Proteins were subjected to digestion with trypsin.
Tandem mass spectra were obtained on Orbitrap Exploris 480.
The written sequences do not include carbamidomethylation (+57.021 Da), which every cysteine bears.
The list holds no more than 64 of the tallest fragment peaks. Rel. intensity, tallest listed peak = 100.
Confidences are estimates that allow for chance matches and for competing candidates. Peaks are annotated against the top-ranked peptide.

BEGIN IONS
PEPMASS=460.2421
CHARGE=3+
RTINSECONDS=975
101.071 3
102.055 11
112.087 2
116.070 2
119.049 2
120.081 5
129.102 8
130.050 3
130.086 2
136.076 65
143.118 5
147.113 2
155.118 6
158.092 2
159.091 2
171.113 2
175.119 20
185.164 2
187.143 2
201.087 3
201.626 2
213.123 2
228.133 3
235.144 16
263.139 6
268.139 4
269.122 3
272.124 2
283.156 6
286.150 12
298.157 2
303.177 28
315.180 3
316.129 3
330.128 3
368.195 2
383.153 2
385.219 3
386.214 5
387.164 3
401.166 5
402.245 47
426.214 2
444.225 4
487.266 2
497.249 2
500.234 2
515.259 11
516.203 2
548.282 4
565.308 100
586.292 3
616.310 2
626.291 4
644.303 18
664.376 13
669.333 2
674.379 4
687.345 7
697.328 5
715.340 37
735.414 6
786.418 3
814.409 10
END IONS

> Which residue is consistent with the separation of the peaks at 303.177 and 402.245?
Peak-to-peak difference 99.068; matches valine (V), residue mass 99.068.

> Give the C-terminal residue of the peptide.
Arginine, R.

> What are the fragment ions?
y1 (175.119); y2 (303.177); y3 (402.245); y3^2 (201.626); y4 (565.308); y4^2 (283.156); y5 (664.376); y6 (735.414); b2 (315.180); b2^2 (158.092); b3 (444.225); b4 (515.259); b5 (644.303); b6 (715.340); b7 (814.409); y2-NH3 (286.150); y3-NH3 (385.219); y4-NH3 (548.282); b2-NH3 (298.157); b3-H2O (426.214); b4-H2O (497.249); b5-H2O (626.291); b6-H2O (697.328); a4 (487.266); a5 (616.310); a6 (687.345); a7 (786.418); int. AV-CO (143.118); int. AV (171.113); int. EA (201.087); int. VQ (228.133); int. VY-CO (235.144); int. VY (263.139); int. AEA (272.124); int. WE (316.129); int. EAE (330.128); int. WEA (387.164); int. EAEA (401.166); imm. Q (101.071); imm. E (102.055); imm. R-NH3 (112.087); imm. Y (136.076); imm. W (159.091)

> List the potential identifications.
KWEAEAVYVQR
Assignment confidence: 99%

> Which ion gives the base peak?
Assignment for m/z 565.308: y4, i.e. the last 4 residues (YVQR), charge 1+.

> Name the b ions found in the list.
b2, b3, b4, b5, b6 and b7.

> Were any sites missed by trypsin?
1 altogether: after K1.